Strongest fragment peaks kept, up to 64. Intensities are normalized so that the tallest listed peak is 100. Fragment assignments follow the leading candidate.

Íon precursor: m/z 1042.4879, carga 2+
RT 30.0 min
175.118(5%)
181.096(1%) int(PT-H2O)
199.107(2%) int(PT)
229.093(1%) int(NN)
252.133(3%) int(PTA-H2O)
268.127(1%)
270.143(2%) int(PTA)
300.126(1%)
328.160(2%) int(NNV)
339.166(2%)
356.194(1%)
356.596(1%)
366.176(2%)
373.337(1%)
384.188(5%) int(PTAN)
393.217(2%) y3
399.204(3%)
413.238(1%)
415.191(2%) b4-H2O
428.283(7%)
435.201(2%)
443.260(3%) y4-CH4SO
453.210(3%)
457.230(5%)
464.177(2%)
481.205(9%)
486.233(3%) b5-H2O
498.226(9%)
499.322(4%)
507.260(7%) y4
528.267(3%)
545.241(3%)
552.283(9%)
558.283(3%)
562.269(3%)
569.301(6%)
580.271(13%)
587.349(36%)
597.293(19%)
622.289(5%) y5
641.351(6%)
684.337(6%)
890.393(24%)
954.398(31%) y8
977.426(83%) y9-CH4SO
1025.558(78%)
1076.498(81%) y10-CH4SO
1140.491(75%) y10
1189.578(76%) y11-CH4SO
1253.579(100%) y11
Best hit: FSPTANNVIVSGGW[Dioxidation]DNM[Oxidation]VK
Probability: 40%

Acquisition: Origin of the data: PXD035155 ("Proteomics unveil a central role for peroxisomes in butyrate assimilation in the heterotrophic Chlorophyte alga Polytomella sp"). The sample originates from Polytomella sp. SAG 198.80. The study asks which metabolic pathways let the non-photosynthetic green alga Polytomella sp. assimilate butyrate, a volatile fatty acid found in dark fermentation effluents. Cells were grown on acetate or butyrate at 1 gC/L, sampled in exponential phase and compared by label-free quantitative proteomics, with three biological replicates per carbon source. Recorded for this sample: strain: SAG 198.80; material: cells; medium: HBP medium with butyrate (1 gC/L); time: exponential growth phase. Cleaved with trypsin. Instrument | Q Exactive HF.